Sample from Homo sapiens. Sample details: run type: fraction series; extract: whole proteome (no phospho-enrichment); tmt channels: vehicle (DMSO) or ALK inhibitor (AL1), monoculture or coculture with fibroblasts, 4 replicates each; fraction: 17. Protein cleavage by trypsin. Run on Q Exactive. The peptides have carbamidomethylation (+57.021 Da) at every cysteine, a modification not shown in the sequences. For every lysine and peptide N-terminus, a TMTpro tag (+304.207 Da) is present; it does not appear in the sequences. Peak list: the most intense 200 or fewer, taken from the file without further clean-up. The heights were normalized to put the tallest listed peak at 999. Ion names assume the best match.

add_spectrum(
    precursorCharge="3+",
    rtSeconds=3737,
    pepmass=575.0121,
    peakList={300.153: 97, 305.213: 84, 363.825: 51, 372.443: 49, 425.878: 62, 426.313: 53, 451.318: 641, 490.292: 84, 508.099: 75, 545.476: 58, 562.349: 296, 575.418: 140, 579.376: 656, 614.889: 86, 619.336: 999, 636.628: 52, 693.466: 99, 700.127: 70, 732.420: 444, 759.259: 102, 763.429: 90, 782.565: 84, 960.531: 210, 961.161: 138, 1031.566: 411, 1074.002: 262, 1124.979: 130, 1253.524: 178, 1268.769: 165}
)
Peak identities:
* 451.318 = y1
* 579.376 = y2
* 490.292 = b2
* 619.336 = b3
* 732.420 = b4
* 960.531 = b6
* 1031.566 = b7
* 562.349 = y2-17
* 300.153 = int(LDA)
* 305.213 = cleaved tag
Peptide matches:
- GQEILDALQK 0.99
Mods: only the fixed ones
Formula: C64[13C]14H133N15[15N]4O23
Error: -1.6 ppm
Residues the ladder does not order: G1-Q2, L5-D6